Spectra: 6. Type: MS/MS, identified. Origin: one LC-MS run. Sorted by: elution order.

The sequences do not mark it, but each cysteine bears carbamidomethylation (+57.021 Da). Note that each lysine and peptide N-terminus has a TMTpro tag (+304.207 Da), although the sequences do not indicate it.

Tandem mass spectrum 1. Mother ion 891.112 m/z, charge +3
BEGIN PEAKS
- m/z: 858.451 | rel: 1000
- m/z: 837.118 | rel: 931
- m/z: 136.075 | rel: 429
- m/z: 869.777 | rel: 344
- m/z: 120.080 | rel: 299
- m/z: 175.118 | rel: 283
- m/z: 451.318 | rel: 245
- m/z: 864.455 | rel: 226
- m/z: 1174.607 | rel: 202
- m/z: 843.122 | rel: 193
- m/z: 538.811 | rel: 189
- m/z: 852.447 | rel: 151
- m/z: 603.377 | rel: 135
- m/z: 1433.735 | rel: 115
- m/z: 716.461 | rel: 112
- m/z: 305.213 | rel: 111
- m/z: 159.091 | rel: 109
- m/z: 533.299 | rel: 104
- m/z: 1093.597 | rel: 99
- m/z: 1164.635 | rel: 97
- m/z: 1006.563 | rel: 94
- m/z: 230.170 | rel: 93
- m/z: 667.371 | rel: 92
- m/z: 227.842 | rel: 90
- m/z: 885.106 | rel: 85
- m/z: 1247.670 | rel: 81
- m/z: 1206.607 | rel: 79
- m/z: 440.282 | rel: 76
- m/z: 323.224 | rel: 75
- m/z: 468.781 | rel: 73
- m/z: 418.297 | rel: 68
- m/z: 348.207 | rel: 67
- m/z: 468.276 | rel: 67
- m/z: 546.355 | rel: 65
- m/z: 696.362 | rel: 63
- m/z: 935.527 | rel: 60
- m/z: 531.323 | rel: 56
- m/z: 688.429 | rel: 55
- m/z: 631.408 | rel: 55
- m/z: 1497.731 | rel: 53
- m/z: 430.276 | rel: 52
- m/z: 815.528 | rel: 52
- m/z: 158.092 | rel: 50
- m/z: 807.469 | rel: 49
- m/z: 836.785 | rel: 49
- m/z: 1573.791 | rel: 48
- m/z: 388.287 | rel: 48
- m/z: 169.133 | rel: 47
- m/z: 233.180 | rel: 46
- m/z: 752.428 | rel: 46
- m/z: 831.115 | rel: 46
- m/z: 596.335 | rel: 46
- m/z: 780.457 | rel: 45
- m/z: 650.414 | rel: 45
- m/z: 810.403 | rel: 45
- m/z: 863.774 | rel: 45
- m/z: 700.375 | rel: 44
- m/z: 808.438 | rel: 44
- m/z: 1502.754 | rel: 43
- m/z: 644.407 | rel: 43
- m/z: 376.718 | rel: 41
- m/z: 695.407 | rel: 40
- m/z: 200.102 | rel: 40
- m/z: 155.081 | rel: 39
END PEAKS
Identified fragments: 175.118 y1; 430.276 y4; 531.323 y5; 644.407 y6; 807.469 y7; 935.527 y8; 1006.563 y9; 1093.597 y10; 1164.635 y11; 1497.731 y14; 468.276 b1; 596.335 b3; 667.371 b4; 780.457 b5; 468.781 b6++; 158.092 y1-NH3; 1247.670 y12-CH4SO; 1433.735 y14-CH4SO; 538.811 b8-H3PO4++; 440.282 a1; 858.451 parent-H3PO4+++; 869.777 parent-CH4SO+++; 885.106 parent-H2O+++; 200.102 int(AQ); 136.075 imm Y; 305.213 tag ion
Sequences that fit:
1. YAGALRAS[+79.9663]GEM[+15.9949]ASAQYITAALR [99%]

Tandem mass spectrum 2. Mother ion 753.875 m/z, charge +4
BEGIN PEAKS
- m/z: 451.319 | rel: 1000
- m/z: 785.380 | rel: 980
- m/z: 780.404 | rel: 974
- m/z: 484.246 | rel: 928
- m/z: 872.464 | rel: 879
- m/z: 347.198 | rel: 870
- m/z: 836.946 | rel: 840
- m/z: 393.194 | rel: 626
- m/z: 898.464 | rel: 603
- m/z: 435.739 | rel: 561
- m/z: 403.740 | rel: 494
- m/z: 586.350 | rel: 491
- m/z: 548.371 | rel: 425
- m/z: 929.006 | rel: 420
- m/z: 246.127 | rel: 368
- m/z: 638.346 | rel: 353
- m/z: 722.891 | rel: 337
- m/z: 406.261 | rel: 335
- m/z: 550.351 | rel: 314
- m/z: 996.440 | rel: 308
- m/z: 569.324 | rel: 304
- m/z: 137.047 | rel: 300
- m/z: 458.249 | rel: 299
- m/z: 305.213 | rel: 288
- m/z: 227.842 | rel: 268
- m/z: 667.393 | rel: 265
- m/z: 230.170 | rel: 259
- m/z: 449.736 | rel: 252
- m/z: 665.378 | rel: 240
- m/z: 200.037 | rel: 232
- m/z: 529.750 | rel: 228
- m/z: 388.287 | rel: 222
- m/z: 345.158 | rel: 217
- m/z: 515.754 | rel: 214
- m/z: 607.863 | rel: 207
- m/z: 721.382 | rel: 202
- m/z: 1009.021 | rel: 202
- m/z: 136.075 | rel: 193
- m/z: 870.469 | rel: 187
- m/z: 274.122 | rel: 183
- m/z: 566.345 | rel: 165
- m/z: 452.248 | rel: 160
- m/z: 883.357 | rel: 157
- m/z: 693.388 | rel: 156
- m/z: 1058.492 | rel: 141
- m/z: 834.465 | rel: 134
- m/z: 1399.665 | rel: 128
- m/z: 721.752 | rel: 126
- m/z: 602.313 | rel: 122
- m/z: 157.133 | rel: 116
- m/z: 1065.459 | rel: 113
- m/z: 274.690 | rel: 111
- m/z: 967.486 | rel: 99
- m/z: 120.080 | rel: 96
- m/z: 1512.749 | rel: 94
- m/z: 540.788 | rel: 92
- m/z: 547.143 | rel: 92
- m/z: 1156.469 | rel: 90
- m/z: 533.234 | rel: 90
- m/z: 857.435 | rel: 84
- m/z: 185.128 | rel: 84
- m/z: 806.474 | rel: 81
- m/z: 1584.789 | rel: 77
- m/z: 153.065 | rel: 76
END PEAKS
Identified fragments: 451.319 y1; 566.345 y2; 667.393 y3; 550.351 y4++; 607.863 y5++; 665.378 y6++; 722.891 y7++; 780.404 y8++; 836.946 y9++; 872.464 y10++; 929.006 y11++; 1009.021 y12++; 406.261 b1; 569.324 b2; 883.357 b4; 996.440 b5; 1156.469 b6; 638.346 b3-H3PO4; 785.380 b4-H3PO4; 898.464 b5-H3PO4; 1058.492 b6-H3PO4; 157.133 int(LA-CO); 185.128 int(LA); 246.127 int(IC-CO); 274.122 int(IC); 345.158 int(CLA); 136.075 imm Y; 305.213 tag ion
Sequences that fit:
1. TYS[+79.9663]M[+15.9949]ICLAIDDDDKTDK [99%]

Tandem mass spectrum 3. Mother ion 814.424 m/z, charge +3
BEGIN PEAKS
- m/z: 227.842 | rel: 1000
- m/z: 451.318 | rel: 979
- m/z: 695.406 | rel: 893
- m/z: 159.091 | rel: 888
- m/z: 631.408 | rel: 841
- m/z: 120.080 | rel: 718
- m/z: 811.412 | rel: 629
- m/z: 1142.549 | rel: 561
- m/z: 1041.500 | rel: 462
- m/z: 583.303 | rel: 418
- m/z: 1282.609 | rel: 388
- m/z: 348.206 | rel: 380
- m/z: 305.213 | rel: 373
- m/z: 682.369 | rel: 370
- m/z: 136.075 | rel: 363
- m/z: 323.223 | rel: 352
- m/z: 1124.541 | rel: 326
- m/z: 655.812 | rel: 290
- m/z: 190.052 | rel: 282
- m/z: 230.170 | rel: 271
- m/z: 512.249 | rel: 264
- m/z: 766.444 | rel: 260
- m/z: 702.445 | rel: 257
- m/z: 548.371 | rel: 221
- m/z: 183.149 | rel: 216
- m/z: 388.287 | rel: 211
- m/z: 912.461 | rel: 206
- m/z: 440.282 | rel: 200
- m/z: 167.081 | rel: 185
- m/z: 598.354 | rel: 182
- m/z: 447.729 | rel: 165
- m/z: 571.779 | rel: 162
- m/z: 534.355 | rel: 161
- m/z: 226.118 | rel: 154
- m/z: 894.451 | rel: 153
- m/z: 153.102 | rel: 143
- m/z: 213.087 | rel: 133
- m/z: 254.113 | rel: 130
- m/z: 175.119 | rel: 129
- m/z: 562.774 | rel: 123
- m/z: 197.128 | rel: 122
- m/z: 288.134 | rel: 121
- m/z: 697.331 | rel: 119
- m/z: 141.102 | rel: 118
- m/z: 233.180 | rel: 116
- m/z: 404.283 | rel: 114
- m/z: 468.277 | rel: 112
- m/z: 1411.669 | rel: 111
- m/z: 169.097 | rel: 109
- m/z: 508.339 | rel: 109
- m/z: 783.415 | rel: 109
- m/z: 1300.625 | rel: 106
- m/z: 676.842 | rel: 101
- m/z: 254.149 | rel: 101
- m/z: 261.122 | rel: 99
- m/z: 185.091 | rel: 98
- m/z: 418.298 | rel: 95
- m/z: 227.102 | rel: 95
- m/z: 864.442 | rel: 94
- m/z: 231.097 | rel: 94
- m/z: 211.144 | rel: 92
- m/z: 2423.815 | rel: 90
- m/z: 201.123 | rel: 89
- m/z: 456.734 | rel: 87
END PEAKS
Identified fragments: 451.318 y1; 598.354 y2; 695.406 y3; 348.206 y3++; 766.444 y4; 468.277 b1; 583.303 b2; 682.369 b3; 811.412 b4; 912.461 b5; 1041.500 b6; 1142.549 b7; 534.355 y2-CH4SO; 631.408 y3-CH4SO; 702.445 y4-CH4SO; 894.451 b5-H2O; 1124.541 b7-H2O; 1411.669 b9-H2O; 440.282 a1; 783.415 a4; 141.102 int(AP-CO); 169.097 int(AP); 213.087 int(ET-H2O); 231.097 int(ET); 288.134 int(TW); 120.080 imm F; 136.075 imm Y; 159.091 imm W; 305.213 tag ion
Sequences that fit:
1. YDVETETWTFVAPM[+15.9949]K [99%]

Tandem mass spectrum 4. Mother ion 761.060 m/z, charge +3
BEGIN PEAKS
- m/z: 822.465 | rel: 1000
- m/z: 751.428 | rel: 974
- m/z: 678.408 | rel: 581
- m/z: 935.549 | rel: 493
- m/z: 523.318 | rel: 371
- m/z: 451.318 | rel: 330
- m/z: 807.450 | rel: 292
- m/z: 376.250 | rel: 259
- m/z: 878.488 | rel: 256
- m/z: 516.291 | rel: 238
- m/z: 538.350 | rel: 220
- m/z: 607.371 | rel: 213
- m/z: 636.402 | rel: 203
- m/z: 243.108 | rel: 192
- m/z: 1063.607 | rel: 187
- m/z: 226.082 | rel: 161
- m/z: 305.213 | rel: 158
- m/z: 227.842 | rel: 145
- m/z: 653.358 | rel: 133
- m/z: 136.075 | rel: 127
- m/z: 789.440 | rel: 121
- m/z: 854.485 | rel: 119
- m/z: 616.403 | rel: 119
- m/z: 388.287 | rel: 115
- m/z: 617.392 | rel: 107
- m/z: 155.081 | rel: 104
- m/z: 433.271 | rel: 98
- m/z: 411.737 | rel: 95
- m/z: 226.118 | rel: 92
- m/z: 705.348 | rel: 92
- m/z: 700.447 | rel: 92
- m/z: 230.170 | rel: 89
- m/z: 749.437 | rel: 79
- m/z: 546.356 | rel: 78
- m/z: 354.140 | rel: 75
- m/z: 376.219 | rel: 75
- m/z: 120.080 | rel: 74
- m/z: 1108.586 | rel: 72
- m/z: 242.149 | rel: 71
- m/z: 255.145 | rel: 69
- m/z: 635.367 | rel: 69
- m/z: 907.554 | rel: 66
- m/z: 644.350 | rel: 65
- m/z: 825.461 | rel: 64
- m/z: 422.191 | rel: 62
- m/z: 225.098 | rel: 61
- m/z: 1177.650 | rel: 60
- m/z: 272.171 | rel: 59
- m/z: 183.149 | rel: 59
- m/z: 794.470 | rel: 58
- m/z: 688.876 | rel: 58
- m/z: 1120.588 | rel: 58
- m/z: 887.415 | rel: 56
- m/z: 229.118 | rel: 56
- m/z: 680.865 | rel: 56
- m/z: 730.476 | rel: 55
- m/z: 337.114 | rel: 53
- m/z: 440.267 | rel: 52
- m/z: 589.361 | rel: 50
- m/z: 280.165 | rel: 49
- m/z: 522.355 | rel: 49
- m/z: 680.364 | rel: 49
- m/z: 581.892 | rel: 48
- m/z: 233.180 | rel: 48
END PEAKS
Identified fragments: 451.318 y1; 538.350 y2; 705.348 y3; 376.250 b1; 523.318 b2; 636.402 b3; 751.428 b4; 822.465 b5; 935.549 b6; 1063.607 b7; 1177.650 b8; 607.371 y3-H3PO4; 678.408 y4-H3PO4; 807.450 y5-H3PO4; 887.415 y5-H2O; 878.488 y6-H3PO4; 1120.588 y8-H3PO4; 794.470 a5; 907.554 a6; 229.118 int(LD); 242.149 int(LQ); 243.108 int(QN); 120.080 imm F; 305.213 tag ion
Sequences that fit:
1. AFLDALQNQAEAS[+79.9663]SK [98%]

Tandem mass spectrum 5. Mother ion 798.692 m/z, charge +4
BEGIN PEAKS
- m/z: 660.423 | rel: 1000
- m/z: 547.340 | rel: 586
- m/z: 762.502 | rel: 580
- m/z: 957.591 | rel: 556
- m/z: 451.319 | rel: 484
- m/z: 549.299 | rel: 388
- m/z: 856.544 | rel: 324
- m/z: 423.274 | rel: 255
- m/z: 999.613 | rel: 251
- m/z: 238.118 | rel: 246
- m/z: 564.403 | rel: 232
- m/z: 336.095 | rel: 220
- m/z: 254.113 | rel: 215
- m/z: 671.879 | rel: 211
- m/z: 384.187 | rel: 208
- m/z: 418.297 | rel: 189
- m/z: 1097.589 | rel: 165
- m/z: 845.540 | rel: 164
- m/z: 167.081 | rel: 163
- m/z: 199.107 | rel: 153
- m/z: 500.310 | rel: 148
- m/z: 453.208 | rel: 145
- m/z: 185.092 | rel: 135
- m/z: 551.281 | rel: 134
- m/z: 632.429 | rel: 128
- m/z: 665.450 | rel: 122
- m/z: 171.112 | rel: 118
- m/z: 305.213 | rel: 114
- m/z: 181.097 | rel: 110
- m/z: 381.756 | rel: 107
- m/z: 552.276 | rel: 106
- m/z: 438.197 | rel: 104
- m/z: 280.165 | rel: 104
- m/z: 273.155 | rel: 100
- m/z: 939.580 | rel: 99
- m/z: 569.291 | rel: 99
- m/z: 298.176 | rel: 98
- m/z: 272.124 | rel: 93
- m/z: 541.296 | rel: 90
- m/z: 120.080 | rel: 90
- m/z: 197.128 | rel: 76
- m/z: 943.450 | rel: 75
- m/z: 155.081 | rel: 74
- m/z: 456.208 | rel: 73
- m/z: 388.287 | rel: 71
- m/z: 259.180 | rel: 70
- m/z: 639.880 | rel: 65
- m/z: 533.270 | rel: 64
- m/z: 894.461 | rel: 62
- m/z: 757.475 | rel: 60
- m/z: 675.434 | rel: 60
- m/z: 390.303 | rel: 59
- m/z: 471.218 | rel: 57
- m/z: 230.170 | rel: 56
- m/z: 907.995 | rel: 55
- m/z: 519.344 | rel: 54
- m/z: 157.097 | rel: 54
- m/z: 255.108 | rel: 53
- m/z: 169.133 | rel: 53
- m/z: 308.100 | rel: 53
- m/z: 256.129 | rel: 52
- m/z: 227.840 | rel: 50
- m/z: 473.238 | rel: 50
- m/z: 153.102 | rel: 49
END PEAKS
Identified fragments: 451.319 y1; 564.403 y2; 665.450 y3; 762.502 y4; 381.756 y4++; 1097.589 y7; 549.299 y7++; 418.297 b1; 547.340 b2; 660.423 b3; 757.475 b4; 856.544 b5; 957.591 b6; 845.540 y5-H3PO4; 423.274 y5-H3PO4++; 999.613 y7-H3PO4; 500.310 y7-H3PO4++; 939.580 b6-H2O; 390.303 a1; 519.344 a2; 632.429 a3; 155.081 int(PG); 157.097 int(PS-CO); 167.081 int(PS-H2O); 169.133 int(PV-CO); 171.112 int(TP-CO); 181.097 int(TP-H2O); 185.092 int(PS); 197.128 int(PV); 199.107 int(TP); 238.118 int(PTG-H2O); 254.113 int(PSS-H2O); 256.129 int(PTG); 272.124 int(PSS); 280.165 int(PVT-H2O); 298.176 int(PVT); 336.095 int(PGT[+79.9663]); 384.187 int(PTGQ); 456.208 int(PSSPS); 471.218 int(PTGQS); 569.291 int(PSSPSI); 305.213 tag ion
Sequences that fit:
1. IEIPVTPTGQSVPSSPSIPGT[+79.9663]PTLK [99%]

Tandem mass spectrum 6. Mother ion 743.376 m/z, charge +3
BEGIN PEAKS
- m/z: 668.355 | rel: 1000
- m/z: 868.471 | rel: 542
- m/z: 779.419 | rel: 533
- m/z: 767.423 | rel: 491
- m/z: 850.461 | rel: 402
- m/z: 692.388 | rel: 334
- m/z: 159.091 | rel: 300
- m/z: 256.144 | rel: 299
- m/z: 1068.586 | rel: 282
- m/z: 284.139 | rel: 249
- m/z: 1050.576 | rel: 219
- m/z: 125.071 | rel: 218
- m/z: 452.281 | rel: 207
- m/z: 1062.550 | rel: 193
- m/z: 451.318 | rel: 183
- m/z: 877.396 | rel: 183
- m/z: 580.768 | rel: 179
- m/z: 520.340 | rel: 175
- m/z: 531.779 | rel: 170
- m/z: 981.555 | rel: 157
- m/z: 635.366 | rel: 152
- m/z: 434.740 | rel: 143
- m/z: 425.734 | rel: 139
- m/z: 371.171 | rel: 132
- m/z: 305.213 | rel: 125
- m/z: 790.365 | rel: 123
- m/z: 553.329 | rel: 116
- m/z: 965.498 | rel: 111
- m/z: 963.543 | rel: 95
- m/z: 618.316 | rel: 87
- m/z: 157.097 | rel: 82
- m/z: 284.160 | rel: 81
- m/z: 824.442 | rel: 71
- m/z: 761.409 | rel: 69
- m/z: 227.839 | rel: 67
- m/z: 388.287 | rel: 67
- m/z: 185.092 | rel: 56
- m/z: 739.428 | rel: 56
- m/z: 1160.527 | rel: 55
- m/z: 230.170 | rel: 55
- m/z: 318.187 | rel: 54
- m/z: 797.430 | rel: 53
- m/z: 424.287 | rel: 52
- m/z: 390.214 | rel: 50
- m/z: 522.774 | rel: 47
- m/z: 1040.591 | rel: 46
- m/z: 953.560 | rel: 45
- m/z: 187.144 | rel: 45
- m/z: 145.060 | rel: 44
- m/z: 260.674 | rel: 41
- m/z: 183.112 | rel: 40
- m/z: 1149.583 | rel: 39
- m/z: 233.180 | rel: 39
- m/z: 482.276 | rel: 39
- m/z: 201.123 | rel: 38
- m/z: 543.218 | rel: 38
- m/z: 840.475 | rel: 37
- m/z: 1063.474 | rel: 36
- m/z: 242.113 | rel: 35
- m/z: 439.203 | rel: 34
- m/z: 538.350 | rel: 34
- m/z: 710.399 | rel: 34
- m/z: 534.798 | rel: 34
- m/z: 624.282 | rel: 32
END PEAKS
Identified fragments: 451.318 y1; 618.316 y2; 790.365 y4; 877.396 y5; 439.203 y5++; 1063.474 y6; 1160.527 y7; 580.768 y7++; 624.282 y8++; 452.281 b1; 553.329 b2; 668.355 b3; 767.423 b4; 868.471 b5; 981.555 b6; 1068.586 b7; 520.340 y2-H3PO4; 260.674 y2-H3PO4++; 635.366 y3-H3PO4; 318.187 y3-H3PO4++; 692.388 y4-H3PO4; 779.419 y5-H3PO4; 390.214 y5-H3PO4++; 965.498 y6-H3PO4; 1062.550 y7-H3PO4; 531.779 y7-H3PO4++; 1149.583 y8-H3PO4; 850.461 b5-H2O; 963.543 b6-H2O; 1050.576 b7-H2O; 424.287 a1; 739.428 a4; 840.475 a5; 953.560 a6; 1040.591 a7; 145.060 int(SG); 157.097 int(SP-CO); 183.112 int(VT-H2O); 185.092 int(SP); 201.123 int(VT); 256.144 int(PW-CO); 284.139 int(PW); 371.171 int(SPW); 543.218 int(PWSGD); 159.091 imm W; 305.213 tag ion
Sequences that fit:
1. FTDVTLSPWSGDS[+79.9663]K [99%]

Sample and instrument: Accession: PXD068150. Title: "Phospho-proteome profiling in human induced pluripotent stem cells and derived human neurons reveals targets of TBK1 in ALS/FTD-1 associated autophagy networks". Species of origin: Homo sapiens. Sample conditions: method: TMTpro 18-plex, Orbitrap HCD MS2. Protease: trypsin. Fragment ions were generated by HCD.